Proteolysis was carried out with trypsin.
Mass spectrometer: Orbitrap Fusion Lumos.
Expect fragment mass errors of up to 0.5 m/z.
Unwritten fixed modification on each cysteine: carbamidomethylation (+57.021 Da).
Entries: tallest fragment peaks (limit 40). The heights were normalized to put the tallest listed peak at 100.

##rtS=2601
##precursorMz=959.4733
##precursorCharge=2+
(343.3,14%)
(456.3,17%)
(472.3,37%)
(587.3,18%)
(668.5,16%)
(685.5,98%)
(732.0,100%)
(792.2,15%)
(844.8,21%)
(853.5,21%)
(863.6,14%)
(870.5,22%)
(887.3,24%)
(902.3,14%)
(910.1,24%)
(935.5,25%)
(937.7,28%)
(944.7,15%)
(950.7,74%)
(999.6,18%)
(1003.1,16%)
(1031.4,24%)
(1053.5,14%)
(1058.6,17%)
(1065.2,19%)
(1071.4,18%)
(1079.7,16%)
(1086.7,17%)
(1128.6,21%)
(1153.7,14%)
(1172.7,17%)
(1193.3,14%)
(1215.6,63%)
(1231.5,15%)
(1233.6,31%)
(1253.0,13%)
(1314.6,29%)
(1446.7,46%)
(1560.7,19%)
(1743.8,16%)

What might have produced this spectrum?
VLQDMVSEESDGRPVTR
Certainty: firm, 99%

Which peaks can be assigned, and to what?
y13(2+) 732.0, y6 685.5, precursor-18(2+) 950.7, b11-18 or y11-17 1215.6, b13 1446.7, y4 472.3, b11 1233.6, y12-17 1314.6, b9 1031.4, y16(2+) 910.1, y8-17 870.5, y10-17 1128.6, y15(2+) 853.5, y14-17 1560.7, b5 587.3, b4 456.3, b6-18 or y6-17 668.5, b16 1743.8

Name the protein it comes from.
PDZ and LIM domain protein 3 (PDLIM3, A0A6J0UD35), residues 255 to 271.

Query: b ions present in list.
b4, b5, b9, b11, b13 and b16.

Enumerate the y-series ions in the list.
y4, y6, y13, y15 and y16.

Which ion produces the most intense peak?
The peak at m/z 732.0 is the ion y13(2+), which here means the last 13 residues (MVSEESDGRPVTR), charge 2+.